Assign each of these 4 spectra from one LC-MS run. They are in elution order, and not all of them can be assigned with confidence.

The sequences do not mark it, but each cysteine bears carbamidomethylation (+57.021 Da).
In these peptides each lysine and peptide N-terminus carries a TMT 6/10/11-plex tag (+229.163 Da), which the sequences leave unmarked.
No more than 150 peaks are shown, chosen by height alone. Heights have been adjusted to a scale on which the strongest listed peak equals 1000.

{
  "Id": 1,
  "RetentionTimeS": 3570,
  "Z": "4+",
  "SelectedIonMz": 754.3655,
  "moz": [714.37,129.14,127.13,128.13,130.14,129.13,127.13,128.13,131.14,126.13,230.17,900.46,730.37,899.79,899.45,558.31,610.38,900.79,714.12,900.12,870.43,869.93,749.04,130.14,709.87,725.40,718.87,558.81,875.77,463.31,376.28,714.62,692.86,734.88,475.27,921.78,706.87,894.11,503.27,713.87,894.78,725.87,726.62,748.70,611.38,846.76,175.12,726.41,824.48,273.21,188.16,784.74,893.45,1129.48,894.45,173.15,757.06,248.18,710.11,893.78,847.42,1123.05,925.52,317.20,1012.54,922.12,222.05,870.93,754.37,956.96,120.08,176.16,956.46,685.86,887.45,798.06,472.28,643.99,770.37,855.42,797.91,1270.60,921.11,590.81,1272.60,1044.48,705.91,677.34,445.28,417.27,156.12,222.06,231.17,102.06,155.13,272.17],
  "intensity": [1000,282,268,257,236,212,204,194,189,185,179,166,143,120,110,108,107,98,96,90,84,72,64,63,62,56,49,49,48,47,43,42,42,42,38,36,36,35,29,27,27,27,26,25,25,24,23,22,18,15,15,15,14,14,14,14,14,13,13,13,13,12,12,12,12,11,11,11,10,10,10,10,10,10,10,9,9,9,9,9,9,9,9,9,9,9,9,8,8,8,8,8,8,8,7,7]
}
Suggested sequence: SGEM(+15.99)KGNGSGGS(+79.97)RENSTVDFSK
Estimated probability: 40%
Close rivals: SGEM(+15.99)KGNGS(+79.97)GGSRENSTVDFSK, probability 35%; SGEM(+15.99)KGNGSGGSRENS(+79.97)TVDFSK, probability 15%
Source protein: Sodium bicarbonate cotransporter 3 (Slc4a7, Q8BTY2)
Protein positions: 260-281
Observed mass: 3013.433 Da
Interpreted peaks for the first candidate: imm. E 102.06; imm. F 120.08; tag reporter 126.13; tag reporter 127.13; tag reporter 127.13; tag reporter 128.13; tag reporter 128.13; tag reporter 129.13; tag reporter 129.14; tag reporter 130.14; tag reporter 130.14; tag reporter 131.14; cleaved tag 230.17; cleaved tag isotope 231.17; b(1)+ 317.20; y(1)+ 376.28; y(2)+ 463.31; a(3)+ 475.27; b(3)+ 503.27; y(3)+ 610.38; y(3)+ isotope 611.38; y(4)+ 725.40; y(4)+ isotope 726.41; precursor++++ 754.37; y(13)-H3PO4++ 797.91; y(5)+ 824.48; y(15)-H3PO4++ 869.93; y(15)-H3PO4++ isotope 870.43; y(15)-H3PO4++ 2nd isotope 870.93; y(6)+ 925.52

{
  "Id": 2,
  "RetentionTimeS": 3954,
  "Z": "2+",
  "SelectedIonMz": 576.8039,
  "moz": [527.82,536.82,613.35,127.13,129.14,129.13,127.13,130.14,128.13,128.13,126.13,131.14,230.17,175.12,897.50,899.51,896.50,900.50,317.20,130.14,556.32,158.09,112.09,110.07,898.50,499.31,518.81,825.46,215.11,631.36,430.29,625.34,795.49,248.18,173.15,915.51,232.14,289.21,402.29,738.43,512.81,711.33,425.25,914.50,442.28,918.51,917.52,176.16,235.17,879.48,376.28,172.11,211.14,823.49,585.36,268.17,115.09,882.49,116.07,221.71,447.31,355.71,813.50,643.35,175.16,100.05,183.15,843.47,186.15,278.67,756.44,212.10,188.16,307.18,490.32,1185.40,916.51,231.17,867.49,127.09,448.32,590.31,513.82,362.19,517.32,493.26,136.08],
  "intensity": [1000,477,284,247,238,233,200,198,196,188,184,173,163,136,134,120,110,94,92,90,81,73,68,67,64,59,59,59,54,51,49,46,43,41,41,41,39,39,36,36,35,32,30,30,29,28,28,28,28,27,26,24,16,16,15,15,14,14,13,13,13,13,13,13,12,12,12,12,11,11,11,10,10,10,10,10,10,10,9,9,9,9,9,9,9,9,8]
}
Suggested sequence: SLS(+79.97)GGPLGR
Estimated probability: 98%
Mods: phosphorylation on S3
Source protein: Transmembrane protein 151A (Tmem151a, Q6GQT5)
Protein positions: 421-429
Observed mass: 1151.593 Da
Interpreted peaks: imm. R-NH3 112.09; tag reporter 126.13; tag reporter 127.13; tag reporter 127.13; tag reporter 128.13; tag reporter 128.13; tag reporter 129.13; tag reporter 129.14; tag reporter 130.14; tag reporter 130.14; tag reporter 131.14; y(1)-NH3+ 158.09; y(1)+ 175.12; internal PL-CO 183.15; internal PL 211.14; internal GGP 212.10; y(2)-NH3+ 215.11; cleaved tag 230.17; cleaved tag isotope 231.17; y(2)+ 232.14; internal GPL 268.17; y(6)++ 278.67; a(1)+ 289.21; b(1)+ 317.20; a(2)+ 402.29; y(4)-NH3+ 425.25; b(2)+ 430.29; y(4)+ 442.28; precursor-H3PO4++ 527.82; y(6)+ 556.32; b(5)-H3PO4+ 613.35; y(7)-H3PO4+ 625.34; b(5)+ 711.33; y(8)-H3PO4+ 738.43; b(7)-H3PO4+ 823.49

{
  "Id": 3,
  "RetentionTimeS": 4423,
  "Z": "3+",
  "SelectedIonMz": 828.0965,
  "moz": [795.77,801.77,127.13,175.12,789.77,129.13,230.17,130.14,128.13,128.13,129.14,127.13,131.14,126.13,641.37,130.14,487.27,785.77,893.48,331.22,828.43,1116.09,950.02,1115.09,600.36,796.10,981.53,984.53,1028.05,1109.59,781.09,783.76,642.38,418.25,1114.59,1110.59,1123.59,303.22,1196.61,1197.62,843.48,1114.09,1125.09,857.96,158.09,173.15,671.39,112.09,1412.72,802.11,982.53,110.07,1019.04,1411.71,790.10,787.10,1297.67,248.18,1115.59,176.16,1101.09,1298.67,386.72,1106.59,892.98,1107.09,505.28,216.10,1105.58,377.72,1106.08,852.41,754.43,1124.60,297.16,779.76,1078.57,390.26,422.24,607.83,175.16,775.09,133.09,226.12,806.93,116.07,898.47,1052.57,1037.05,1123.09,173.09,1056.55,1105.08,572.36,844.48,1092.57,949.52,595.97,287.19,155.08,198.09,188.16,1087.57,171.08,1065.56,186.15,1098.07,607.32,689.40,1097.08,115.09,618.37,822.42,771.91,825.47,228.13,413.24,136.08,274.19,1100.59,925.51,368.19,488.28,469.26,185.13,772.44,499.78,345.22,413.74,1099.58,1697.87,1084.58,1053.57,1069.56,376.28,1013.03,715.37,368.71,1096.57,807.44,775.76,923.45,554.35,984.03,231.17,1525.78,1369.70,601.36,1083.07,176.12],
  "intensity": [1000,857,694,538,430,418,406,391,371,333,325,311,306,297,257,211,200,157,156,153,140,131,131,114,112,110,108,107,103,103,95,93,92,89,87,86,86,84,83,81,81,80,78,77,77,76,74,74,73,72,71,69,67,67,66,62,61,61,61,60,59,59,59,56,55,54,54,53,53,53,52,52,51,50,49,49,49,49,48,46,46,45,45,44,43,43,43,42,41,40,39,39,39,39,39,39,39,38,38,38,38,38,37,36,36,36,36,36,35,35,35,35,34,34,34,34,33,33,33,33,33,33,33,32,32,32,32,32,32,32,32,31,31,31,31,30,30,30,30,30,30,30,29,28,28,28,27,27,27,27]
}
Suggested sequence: TSSIAT(+79.97)ALNTSGAGGSRPAQAVR
Estimated probability: 85%
Close rivals: TSS(+79.97)IATALNTSGAGGSRPAQAVR, probability 15%
Mods: phosphorylation on T6
Source protein: Misshapen-like kinase 1 (Mink1, Q9JM52)
Protein positions: 675-697
Observed mass: 2481.268 Da
Interpreted peaks for the first candidate: imm. R-NH3 112.09; tag reporter 126.13; tag reporter 127.13; tag reporter 127.13; tag reporter 128.13; tag reporter 128.13; tag reporter 129.13; tag reporter 129.14; tag reporter 130.14; tag reporter 130.14; tag reporter 131.14; y(1)-NH3+ 158.09; y(1)+ 175.12; y(1)+ isotope 176.12; internal SGA-H2O 198.09; internal SGA 216.10; cleaved tag 230.17; cleaved tag isotope 231.17; y(2)+ 274.19; internal PAQ 297.16; a(1)+ 303.22; b(1)+ 331.22; y(3)+ 345.22; internal PAQA 368.19; a(2)+ 390.26; b(2)+ 418.25; b(3)-H2O+ 487.27; b(3)-H2O+ isotope 488.28; y(10)++ 499.78; b(3)+ 505.28; b(4)-H2O+ 600.36; b(4)-H2O+ isotope 601.36; y(13)++ 607.32; y(13)++ isotope 607.83; b(4)+ 618.37; y(6)+ 641.37; y(6)+ isotope 642.38; b(5)-H2O+ 671.39; b(5)+ 689.40; b(6)-H3PO4+ 772.44; y(17)++ 806.93; y(17)++ isotope 807.44; precursor-NH3+++ 822.42; b(7)-H3PO4+ 843.48; b(7)-H3PO4+ isotope 844.48; b(6)-H2O+ 852.41; b(7)-H2O+ 923.45; y(10)-NH3+ 981.53; y(10)-NH3+ isotope 982.53; y(21)-H3PO4++ 984.03; y(11)-NH3+ 1052.57; y(11)-NH3+ isotope 1053.57; y(12)-NH3+ 1109.59; y(12)-NH3+ isotope 1110.59; y(13)-NH3+ 1196.61; y(13)-NH3+ isotope 1197.62; y(14)-NH3+ 1297.67; y(14)-NH3+ isotope 1298.67; y(15)-NH3+ 1411.71; y(15)-NH3+ isotope 1412.72

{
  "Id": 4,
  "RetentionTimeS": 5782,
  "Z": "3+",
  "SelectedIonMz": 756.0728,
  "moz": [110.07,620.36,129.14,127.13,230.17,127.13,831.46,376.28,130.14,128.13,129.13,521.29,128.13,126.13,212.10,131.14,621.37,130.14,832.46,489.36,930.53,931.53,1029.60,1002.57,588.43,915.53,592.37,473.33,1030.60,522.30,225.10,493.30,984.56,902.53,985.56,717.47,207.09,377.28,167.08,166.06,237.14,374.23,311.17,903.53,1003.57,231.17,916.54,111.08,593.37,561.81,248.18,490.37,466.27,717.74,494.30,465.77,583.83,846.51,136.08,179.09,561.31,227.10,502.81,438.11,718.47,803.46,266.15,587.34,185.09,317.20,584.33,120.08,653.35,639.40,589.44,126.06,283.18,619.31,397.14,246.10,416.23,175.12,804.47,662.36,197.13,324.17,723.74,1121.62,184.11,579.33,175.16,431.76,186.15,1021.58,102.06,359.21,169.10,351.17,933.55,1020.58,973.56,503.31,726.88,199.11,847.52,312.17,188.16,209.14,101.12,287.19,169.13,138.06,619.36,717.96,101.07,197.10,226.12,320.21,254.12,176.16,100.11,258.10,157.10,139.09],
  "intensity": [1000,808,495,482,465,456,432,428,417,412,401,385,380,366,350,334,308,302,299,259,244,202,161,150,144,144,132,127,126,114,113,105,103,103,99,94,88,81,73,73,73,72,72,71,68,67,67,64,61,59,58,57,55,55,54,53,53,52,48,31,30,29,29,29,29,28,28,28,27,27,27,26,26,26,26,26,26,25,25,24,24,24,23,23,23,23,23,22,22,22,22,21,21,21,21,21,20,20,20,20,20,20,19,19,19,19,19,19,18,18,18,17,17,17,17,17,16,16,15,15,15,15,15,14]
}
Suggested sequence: SGFVPNVVHSS(+79.97)EEVIK
Estimated probability: 55%
Close rivals: SGFVPNVVHS(+79.97)SEEVIK, probability 45%
Source protein: Ras-related protein Rab-39B (Rab39b, Q8BHC1)
Protein positions: 191-206
Observed mass: 2265.197 Da
Interpreted peaks for the first candidate: imm. E 102.06; imm. H 110.07; imm. H isotope 111.08; imm. F 120.08; tag reporter 126.13; tag reporter 127.13; tag reporter 127.13; tag reporter 128.13; tag reporter 128.13; tag reporter 129.13; tag reporter 129.14; tag reporter 130.14; tag reporter 130.14; tag reporter 131.14; internal VP-CO 169.13; internal PN-CO 184.11; internal HS-CO 197.10; internal VP 197.13; internal HS-H2O 207.09; internal VH-CO 209.14; internal PN 212.10; internal HS 225.10; cleaved tag 230.17; cleaved tag isotope 231.17; internal VH 237.14; internal VPN 311.17; internal VPN isotope 312.17; b(1)+ 317.20; internal VHS 324.17; b(2)+ 374.23; y(1)+ 376.28; y(1)+ isotope 377.28; y(2)+ 489.36; y(2)+ isotope 490.37; a(3)+ 493.30; a(3)+ isotope 494.30; b(3)+ 521.29; b(3)+ isotope 522.30; b(9)++ 583.83; b(9)++ isotope 584.33; y(3)+ 588.43; y(3)+ isotope 589.44; a(4)+ 592.37; a(4)+ isotope 593.37; y(8)++ 619.31; b(4)+ 620.36; b(4)+ isotope 621.37; y(4)+ 717.47; y(4)+ isotope 718.47; a(6)+ 803.46; a(6)+ isotope 804.47; b(6)+ 831.46; b(6)+ isotope 832.46; y(5)+ 846.51; y(5)+ isotope 847.52; a(7)+ 902.53; a(7)+ isotope 903.53; y(6)-H3PO4+ 915.53; y(6)-H3PO4+ isotope 916.54; b(7)+ 930.53; b(7)+ isotope 931.53; y(7)-H3PO4+ 1002.57; y(7)-H3PO4+ isotope 1003.57; b(8)+ 1029.60; b(8)+ isotope 1030.60

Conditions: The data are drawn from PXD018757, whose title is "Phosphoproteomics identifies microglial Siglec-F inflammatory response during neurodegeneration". The sample was prepared from Mus musculus. Recorded for this sample: method: TMT labelled, phosphopeptide enrichment, LC-MS/MS. Proteolysis was carried out with trypsin. Ions fragmented via HCD.